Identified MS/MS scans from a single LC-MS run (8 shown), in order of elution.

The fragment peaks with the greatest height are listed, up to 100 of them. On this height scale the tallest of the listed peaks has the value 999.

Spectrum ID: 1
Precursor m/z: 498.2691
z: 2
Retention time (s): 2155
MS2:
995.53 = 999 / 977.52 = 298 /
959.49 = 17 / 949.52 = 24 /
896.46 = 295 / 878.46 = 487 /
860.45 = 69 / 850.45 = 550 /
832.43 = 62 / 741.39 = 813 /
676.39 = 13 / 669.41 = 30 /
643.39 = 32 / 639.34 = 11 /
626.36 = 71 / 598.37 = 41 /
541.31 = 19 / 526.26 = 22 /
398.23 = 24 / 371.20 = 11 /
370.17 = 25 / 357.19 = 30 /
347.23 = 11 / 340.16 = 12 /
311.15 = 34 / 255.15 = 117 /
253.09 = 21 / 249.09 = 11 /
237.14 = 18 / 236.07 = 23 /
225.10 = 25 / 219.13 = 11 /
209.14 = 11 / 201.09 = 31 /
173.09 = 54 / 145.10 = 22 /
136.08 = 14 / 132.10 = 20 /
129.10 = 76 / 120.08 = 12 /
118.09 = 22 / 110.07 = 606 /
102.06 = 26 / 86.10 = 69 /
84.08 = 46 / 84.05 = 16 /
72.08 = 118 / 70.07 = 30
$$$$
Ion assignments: 118.09 y1 +V; 255.15 y2 +H; 370.17 y3 +D; 526.26 y5 +GV; 639.34 y6 +I; 398.23 y7++ +R; 201.09 b2 +AE; 357.19 b3 +R; 626.36 b6 +IGV; 741.39 b7 +D; 371.20 b7++; 878.46 b8 +H; 237.14 y2-H2O; 340.16 b3-NH3; 860.45 b8-H2O; 173.09 a2; 598.37 a6; 850.45 a8; 995.53 p; 225.10 internal DH-CO; 253.09 internal DH; 72.08 immonium V; 84.05 immonium E-H2O; 86.10 immonium L/I; 102.06 immonium E; 110.07 immonium H
Call: AERIGVDHV
Confidence: confident, 99%
Lower-ranked matches: none
Modifications: none | Source protein: COP9 signalosome complex subunit 6 (COPS6, Q7L5N1) | Organism: Homo sapiens

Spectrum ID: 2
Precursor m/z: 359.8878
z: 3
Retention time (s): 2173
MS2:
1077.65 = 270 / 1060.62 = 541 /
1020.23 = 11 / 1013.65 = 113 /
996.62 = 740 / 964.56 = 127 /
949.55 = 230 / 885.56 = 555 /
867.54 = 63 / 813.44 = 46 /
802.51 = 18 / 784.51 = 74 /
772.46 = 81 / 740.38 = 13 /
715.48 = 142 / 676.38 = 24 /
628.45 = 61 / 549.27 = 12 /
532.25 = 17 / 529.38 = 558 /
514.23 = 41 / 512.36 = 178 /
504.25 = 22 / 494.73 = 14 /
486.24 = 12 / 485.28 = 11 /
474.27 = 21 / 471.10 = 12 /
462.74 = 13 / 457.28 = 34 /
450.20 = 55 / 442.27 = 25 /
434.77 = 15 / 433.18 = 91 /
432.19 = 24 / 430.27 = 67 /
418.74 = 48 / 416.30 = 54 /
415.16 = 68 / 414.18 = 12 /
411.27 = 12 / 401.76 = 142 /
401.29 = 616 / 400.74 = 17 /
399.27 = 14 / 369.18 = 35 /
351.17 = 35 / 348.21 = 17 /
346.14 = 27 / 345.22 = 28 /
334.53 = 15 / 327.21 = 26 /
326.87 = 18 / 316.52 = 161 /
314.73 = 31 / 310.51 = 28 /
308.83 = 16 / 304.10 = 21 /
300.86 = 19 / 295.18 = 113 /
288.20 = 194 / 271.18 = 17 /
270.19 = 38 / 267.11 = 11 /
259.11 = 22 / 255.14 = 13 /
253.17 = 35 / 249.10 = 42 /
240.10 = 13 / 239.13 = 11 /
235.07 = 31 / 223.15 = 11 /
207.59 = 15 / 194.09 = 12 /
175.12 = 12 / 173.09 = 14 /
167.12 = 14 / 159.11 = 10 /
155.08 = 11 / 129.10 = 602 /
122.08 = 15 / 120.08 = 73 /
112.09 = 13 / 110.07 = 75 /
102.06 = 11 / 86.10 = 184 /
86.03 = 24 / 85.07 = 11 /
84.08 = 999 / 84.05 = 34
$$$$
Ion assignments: 288.20 y2 +RL; 401.29 y3 +L; 529.38 y4 +K; 628.45 y5 +V; 314.73 y5++; 715.48 y6 +S; 802.51 y7 +S; 401.76 y7++; 949.55 y8 +M[Oxidation]; 450.20 b4; 549.27 b5 +V; 270.19 y2-H2O; 271.18 y2-NH3; 512.36 y4-NH3; 784.51 y7-H2O; 885.56 y8-CH4SO; 259.11 b2-NH3; 346.14 b3-NH3; 432.19 b4-H2O; 433.18 b4-NH3; 485.28 b5-CH4SO; 532.25 b5-NH3; 1077.65 p; 84.08 immonium K-NH3; 86.10 immonium L/I; 112.09 immonium R-NH3
Call: KM[Oxidation]SSVKLRL
Confidence: confident, 99%
Lower-ranked matches: none
Modifications: oxidation on M2 | Source protein: COMM domain-containing protein 4 (COMMD4, Q9H0A8) | Organism: Homo sapiens

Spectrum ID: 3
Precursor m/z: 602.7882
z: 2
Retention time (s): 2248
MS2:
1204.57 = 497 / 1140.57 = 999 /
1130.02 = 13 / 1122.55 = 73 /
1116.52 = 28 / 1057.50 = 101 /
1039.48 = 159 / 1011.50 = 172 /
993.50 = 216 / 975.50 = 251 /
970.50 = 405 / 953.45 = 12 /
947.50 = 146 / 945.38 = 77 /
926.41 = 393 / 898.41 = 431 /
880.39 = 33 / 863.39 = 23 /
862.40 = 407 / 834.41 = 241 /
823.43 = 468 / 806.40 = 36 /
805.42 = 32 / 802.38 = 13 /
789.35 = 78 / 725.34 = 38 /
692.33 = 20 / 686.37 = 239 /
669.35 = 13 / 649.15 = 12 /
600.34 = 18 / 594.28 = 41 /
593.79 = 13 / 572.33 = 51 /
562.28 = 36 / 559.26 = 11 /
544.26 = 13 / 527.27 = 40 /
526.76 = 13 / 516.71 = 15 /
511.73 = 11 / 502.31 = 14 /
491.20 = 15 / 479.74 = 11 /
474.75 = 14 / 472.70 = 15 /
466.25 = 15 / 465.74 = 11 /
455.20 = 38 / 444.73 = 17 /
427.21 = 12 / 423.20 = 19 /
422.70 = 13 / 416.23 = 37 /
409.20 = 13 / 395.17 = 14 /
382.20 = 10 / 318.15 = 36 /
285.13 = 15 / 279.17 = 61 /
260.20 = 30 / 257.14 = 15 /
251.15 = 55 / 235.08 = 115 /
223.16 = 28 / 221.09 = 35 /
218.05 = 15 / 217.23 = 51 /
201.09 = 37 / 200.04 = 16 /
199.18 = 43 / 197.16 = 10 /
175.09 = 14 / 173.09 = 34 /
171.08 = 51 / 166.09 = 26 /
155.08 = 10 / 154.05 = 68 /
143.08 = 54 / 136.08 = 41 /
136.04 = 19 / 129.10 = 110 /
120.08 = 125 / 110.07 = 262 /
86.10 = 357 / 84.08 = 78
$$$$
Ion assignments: 166.09 y1 +F; 279.17 y2 +L; 416.23 y3 +H; 572.33 y4 +R; 686.37 y5 +N; 823.43 y6 +H; 970.50 y7 +F; 559.26 y8++ +M[Oxidation]; 235.08 b2 +SM[Oxidation]; 789.35 b6; 395.17 b6++; 926.41 b7 +H; 1039.48 b8 +L; 669.35 y5-NH3; 806.40 y6-NH3; 527.27 y8-CH4SO++; 171.08 b2-CH4SO; 318.15 b3-CH4SO; 725.34 b6-CH4SO; 862.40 b7-CH4SO; 455.20 b7-NH3++; 975.50 b8-CH4SO; 511.73 b8-NH3++; 898.41 a7; 1011.50 a8; 593.79 p-H2O++; 594.28 p-NH3++; 1204.57 p; 86.10 immonium L/I; 110.07 immonium H; 120.08 immonium F
Call: SM[Oxidation]FHNRHLF
Confidence: confident, 99%
Lower-ranked matches: none
Modifications: oxidation on M2 | Source protein: Protein arginine N-methyltransferase 1 (PRMT1, Q99873) | Organism: Homo sapiens

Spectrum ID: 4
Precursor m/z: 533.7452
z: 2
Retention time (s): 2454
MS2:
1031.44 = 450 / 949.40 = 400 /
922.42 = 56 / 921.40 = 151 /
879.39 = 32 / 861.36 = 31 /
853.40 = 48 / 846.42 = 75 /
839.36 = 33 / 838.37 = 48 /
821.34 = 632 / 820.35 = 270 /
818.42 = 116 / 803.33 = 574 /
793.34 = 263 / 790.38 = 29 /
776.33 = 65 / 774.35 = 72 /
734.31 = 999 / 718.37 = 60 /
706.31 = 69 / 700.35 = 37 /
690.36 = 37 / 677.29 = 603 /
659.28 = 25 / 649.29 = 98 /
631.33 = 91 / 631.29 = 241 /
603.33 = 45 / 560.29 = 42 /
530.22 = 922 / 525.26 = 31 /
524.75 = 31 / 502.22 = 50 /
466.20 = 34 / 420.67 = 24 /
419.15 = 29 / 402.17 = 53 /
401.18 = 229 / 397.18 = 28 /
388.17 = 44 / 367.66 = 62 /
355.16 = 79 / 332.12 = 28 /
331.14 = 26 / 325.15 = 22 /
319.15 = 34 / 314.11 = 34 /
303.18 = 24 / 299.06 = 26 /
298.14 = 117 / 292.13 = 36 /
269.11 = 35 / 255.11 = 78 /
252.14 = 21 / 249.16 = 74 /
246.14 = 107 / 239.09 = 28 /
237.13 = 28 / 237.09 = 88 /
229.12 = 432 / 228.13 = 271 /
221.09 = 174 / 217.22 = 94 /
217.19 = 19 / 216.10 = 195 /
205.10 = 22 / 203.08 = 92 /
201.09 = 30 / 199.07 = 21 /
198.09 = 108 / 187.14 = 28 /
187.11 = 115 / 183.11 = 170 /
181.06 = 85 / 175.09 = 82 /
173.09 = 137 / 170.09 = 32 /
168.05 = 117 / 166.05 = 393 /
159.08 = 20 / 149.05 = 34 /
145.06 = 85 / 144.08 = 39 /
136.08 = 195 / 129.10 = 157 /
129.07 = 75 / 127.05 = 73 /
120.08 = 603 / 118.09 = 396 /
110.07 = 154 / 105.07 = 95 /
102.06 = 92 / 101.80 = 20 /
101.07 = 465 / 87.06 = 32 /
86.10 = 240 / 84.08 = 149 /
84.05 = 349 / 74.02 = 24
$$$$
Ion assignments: 118.09 y1 +V; 246.14 y2 +Q; 401.18 b3 +RED; 530.22 b4 +E; 677.29 b5 +F; 734.31 b6 +G; 367.66 b6++; 821.34 b7 +S; 949.40 b8 +Q; 228.13 y2-H2O; 229.12 y2-NH3; 659.28 b5-H2O; 803.33 b7-H2O; 402.17 b7-H2O++; 466.20 b8-H2O++; 502.22 a4; 649.29 a5; 793.34 a7; 921.40 a8; 127.05 internal GS-H2O; 145.06 internal GS; 198.09 internal SQ-H2O; 205.10 internal FG; 216.10 internal SQ; 84.05 immonium E-H2O; 101.07 immonium Q; 102.06 immonium E; 120.08 immonium F
Call: REDEFGSQV
Confidence: confident, 99%
Lower-ranked matches: none
Modifications: none | Source protein: Astrotactin-2 (ASTN2, O75129) | Organism: Homo sapiens

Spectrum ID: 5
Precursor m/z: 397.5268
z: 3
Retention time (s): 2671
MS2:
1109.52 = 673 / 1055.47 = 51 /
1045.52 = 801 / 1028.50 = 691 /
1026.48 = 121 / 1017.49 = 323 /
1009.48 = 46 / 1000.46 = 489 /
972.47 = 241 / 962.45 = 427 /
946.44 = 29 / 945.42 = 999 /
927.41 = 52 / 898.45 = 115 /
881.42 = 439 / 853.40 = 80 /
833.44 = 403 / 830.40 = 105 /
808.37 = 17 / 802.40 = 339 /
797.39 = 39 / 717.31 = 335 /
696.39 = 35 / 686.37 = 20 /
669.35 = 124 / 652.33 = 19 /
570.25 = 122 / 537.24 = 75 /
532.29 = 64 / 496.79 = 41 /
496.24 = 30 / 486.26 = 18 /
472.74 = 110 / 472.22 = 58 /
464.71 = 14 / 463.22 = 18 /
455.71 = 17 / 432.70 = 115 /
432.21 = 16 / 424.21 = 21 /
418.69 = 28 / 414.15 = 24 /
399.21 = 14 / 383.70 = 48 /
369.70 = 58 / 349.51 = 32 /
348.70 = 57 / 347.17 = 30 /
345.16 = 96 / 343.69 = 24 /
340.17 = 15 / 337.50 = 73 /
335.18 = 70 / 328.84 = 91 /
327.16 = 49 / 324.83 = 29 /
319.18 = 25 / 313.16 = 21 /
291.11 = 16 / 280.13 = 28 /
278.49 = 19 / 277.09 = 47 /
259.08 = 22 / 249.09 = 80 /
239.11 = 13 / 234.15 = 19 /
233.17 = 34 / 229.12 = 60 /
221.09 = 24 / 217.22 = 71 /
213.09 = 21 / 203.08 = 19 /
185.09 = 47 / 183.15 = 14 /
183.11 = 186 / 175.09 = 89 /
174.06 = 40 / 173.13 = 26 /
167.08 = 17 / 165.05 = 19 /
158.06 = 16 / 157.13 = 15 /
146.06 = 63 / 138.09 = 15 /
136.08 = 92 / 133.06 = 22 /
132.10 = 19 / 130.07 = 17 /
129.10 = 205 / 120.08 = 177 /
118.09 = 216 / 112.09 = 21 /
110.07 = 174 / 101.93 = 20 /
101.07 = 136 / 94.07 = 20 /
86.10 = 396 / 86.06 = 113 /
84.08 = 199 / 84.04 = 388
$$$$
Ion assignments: 118.09 y1 +V; 277.09 b2 +M[Oxidation]E; 414.15 b3 +H; 570.25 b4 +R; 717.31 b5 +F; 830.40 b6 +I; 945.42 b7 +D; 537.24 b8++ +Q; 229.12 y2-NH3; 213.09 b2-CH4SO; 259.08 b2-H2O; 927.41 b7-H2O; 464.71 b7-NH3++; 1009.48 b8-CH4SO; 1055.47 b8-H2O; 249.09 a2; 802.40 a6; 532.29 internal RFID; 84.04 immonium E-H2O; 86.10 immonium L/I; 101.07 immonium Q; 110.07 immonium H; 112.09 immonium R-NH3; 120.08 immonium F
Call: M[Oxidation]EHRFIDQV
Confidence: confident, 99%
Lower-ranked matches: none
Modifications: oxidation on M1 | Source protein: Protein prenyltransferase alpha subunit repeat-containing protein 1 (PTAR1, Q7Z6K3) | Organism: Homo sapiens

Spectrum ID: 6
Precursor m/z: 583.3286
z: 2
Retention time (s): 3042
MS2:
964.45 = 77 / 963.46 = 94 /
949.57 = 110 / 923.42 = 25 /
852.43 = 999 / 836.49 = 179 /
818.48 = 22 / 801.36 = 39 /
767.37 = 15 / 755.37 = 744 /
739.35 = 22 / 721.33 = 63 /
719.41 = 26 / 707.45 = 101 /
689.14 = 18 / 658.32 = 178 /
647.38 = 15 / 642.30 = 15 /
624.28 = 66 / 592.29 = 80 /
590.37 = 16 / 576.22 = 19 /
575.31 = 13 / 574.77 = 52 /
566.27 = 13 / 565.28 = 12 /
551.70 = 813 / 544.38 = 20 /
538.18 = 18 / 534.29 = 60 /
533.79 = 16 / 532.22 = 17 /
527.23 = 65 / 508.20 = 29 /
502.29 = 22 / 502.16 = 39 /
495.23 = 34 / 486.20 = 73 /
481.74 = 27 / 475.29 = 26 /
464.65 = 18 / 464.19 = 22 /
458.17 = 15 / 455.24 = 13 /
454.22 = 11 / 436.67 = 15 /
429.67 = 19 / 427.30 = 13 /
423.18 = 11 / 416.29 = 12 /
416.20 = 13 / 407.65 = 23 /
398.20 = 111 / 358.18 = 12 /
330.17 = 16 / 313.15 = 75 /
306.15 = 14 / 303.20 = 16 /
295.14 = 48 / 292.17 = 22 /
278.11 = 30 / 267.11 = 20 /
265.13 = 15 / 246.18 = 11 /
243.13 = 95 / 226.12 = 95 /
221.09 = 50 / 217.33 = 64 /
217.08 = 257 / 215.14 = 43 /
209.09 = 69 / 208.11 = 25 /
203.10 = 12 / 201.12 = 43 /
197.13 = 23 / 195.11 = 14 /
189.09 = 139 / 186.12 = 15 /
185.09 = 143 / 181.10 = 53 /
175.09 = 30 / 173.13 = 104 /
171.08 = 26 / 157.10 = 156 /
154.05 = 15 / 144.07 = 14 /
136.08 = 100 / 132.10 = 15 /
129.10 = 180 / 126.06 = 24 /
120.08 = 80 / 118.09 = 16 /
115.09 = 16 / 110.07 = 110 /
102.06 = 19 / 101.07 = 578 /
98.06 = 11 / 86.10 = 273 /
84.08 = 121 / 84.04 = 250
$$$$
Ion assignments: 118.09 y1 +V; 246.18 y2 +K; 303.20 y3 +G; 416.29 y4 +L; 544.38 y5 +K; 707.45 y6 +Y; 836.49 y7 +E; 949.57 y8 +I; 475.29 y8++; 217.08 b2 +SE; 330.17 b3 +I; 818.48 y7-H2O; 189.09 a2; 84.04 immonium E-H2O; 84.08 immonium K-NH3; 86.10 immonium L/I; 102.06 immonium E; 136.08 immonium Y
Call: SEIEYKLGKV
Confidence: confident, 99%
Lower-ranked matches: none
Modifications: none | Source protein: Nesprin-1 (SYNE1, Q8NF91) | Organism: Homo sapiens

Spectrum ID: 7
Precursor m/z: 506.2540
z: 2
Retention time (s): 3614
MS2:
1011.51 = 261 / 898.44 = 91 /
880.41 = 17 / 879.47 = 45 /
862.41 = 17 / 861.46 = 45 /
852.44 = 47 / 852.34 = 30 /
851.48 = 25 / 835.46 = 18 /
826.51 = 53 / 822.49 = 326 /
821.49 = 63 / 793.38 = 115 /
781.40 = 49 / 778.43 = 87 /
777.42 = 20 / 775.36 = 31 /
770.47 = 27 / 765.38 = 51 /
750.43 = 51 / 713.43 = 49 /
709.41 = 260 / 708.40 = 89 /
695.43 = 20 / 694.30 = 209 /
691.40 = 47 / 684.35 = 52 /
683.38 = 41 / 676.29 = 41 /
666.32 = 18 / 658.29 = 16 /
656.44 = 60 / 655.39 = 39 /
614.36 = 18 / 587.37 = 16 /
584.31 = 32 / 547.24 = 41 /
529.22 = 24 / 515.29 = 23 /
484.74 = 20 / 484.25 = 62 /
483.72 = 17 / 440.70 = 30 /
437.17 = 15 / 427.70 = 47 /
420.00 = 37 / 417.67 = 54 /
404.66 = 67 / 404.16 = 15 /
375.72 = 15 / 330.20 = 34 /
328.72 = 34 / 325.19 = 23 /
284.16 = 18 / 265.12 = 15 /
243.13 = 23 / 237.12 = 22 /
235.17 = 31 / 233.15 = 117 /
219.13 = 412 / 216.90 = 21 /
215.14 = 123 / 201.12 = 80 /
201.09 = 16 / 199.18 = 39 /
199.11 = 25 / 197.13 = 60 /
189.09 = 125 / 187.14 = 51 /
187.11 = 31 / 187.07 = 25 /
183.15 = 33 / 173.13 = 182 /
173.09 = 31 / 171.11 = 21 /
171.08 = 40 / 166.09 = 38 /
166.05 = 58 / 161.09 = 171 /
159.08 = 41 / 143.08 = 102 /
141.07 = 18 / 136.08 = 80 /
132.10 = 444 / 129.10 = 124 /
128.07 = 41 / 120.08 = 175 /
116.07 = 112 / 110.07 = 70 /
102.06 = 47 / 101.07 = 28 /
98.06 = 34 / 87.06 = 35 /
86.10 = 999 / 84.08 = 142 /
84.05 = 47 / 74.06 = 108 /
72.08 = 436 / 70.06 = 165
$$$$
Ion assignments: 132.10 y1 +I; 219.13 y2 +S; 547.24 b5; 694.30 b6 +F; 793.38 b7 +V; 880.41 b8 +S; 440.70 b8++; 201.12 y2-H2O; 529.22 b5-H2O; 265.12 b5-H2O++; 676.29 b6-H2O; 775.36 b7-H2O; 765.38 a7; 437.17 internal DSSF; 72.08 immonium V; 84.05 immonium E-H2O; 84.08 immonium K-NH3; 86.10 immonium L/I; 102.06 immonium E; 120.08 immonium F
Call: KEDSSFVSI
Confidence: confident, 99%
Lower-ranked matches: none
Modifications: none | Source protein: Protein FAM227B (FAM227B, Q96M60) | Organism: Homo sapiens

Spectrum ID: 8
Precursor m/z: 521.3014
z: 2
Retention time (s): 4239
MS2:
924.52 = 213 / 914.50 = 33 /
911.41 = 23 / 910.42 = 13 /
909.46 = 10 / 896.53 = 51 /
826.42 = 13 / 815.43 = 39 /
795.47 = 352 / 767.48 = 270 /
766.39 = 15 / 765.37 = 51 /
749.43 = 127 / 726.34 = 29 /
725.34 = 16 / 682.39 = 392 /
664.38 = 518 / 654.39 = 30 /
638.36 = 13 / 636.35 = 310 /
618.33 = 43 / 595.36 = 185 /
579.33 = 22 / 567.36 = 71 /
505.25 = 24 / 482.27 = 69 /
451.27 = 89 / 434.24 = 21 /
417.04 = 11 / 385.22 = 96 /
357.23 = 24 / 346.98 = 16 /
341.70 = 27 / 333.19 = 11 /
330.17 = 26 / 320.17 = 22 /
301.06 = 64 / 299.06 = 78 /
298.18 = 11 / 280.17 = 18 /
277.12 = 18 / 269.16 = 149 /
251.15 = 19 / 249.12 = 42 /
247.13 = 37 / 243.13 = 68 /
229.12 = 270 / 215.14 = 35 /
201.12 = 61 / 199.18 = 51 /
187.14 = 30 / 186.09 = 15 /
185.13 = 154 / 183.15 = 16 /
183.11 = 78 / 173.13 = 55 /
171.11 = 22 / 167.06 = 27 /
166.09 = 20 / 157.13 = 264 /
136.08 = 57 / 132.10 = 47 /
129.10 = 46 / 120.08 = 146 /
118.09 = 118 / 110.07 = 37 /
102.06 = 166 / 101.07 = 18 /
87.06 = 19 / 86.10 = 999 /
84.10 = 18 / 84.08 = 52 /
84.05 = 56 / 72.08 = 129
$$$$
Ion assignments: 118.09 y1 +V; 247.13 y2 +E; 385.22 b3 +REV; 482.27 b4 +P; 595.36 b5 +I; 298.18 b5++; 682.39 b6 +S; 341.70 b6++; 795.47 b7 +L; 924.52 b8 +E; 229.12 y2-H2O; 664.38 b6-H2O; 357.23 a3; 567.36 a5; 654.39 a6; 767.48 a7; 173.13 internal IS-CO; 183.11 internal IS-H2O; 201.12 internal IS; 215.14 internal LE-CO; 243.13 internal LE; 330.17 internal SLE; 72.08 immonium V; 84.05 immonium E-H2O; 86.10 immonium L/I; 102.06 immonium E
Call: REVPISLEV
Confidence: confident, 99%
Lower-ranked matches: none
Modifications: none | Source protein: Synemin (SYNM, O15061) | Organism: Homo sapiens

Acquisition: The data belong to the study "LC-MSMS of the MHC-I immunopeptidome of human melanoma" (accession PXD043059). Species: Homo sapiens. Recorded for this sample: extract: MHC class I immunoprecipitated peptides. The peptides were measured without protease digestion. The instrument in this experiment was orbitrap.